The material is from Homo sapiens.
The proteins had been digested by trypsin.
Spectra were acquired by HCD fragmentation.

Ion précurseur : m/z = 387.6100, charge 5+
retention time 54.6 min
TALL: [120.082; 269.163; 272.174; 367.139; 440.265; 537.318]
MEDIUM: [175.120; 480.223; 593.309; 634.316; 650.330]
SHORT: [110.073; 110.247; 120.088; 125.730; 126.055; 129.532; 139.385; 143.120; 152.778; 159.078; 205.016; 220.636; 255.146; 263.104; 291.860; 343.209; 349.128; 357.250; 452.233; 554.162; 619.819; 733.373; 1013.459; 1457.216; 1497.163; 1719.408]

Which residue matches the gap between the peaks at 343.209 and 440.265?
It works out to 97.056, which fits proline (P) (residue mass 97.053).

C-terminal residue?
Arginine, R.

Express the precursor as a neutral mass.
The calculation (m/z − 1.00728) × 5 returns 1933.014 Da.

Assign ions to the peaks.
y1 +R 175.120
y2 +P 272.174
y3 +A 343.209
y4 +P 440.265
y4^2 220.636
y5 +P 537.318
y5^2 269.163
b3 +DNH 367.139
b4 +L 480.223
b5 +L 593.309
b6 +G 650.330
y2-NH3 255.146
b3-H2O 349.128
b7-H2O 733.373
int(GT) 159.078
int(FD) 263.104
imm(H) 110.073
imm(F) 120.082

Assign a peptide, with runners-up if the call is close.
* DNHLLGTFDLTGIPPAPR - almost certain, 99%

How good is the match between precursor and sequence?
The error is +4.1 ppm, given a calculated m/z of 387.6084.

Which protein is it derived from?
Endoplasmic reticulum chaperone BiP (HSPA5, P11021), residues 475 to 492.

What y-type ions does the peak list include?
y1, y2, y3, y4 and y5.

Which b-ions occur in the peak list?
b3, b4, b5 and b6.